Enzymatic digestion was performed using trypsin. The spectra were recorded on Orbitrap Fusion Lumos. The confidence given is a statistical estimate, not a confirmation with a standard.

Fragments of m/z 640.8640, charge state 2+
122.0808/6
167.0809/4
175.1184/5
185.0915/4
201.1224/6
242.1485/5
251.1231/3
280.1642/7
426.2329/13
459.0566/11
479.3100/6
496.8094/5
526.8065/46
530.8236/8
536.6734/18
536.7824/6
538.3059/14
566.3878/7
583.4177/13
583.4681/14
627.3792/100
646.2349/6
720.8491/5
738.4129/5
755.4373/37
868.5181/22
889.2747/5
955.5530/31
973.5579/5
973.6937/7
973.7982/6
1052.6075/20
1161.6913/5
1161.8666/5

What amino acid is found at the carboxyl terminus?
Arginine, written R.

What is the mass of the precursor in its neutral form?
1279.713 Da; that is (m/z − 1.00728) times 2.

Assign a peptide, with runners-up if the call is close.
{"LDPSLQPIIER": "99%"}

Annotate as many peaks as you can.
y1 175.1184; y5 627.3792; y6 755.4373; y7 868.5181; y8 955.5530; y9 1052.6075; y9²⁺ 526.8065; y6-NH3 738.4129; a2 201.1224; internal PS-H2O 167.0809; internal PS 185.0915; internal LQ 242.1485; internal PSLQ 426.2329

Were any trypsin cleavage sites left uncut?
None present.